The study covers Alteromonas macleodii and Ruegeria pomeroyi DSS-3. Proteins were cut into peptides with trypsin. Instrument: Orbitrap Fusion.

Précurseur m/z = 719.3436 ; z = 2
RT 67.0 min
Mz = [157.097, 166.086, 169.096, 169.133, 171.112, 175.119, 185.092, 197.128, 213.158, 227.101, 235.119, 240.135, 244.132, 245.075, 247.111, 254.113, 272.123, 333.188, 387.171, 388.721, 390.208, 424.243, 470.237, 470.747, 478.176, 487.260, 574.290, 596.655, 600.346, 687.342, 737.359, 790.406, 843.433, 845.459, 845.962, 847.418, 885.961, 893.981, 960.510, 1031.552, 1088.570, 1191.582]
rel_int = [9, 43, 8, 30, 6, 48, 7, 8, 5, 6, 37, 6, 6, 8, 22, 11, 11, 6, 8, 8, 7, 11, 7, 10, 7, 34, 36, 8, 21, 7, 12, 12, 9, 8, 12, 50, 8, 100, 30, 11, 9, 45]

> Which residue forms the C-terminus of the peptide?
Arginine, R.

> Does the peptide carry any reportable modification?
Yep: oxidation on M2 and carbamidomethylation on C3.

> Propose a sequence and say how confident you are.
VM[+15.9949]C[+57.0215]ALGAGLSETGR
Assignment confidence: secure

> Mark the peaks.
* 175.119 = y1
* 247.111 = b2
* 333.188 = y3
* 478.176 = b4
* 687.342 = precursor-CH4SO^2
* 790.406 = y8
* 847.418 = y9
* 960.510 = y10
* 1031.552 = y11
* 1191.582 = y12

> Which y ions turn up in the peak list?
y1, y3, y8, y9, y10, y11 and y12.

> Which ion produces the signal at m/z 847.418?
The peak at m/z 847.418 is y9: the last 9 residues (GAGLSETGR), charge 1+.

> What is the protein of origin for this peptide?
Phosphatase, Ppx/GppA family (SPO1117, Q5LUD7, Ruegeria pomeroyi), residues 61 to 74.

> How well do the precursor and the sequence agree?
By calculation the m/z is 719.3449, which means an error of -1.8 ppm.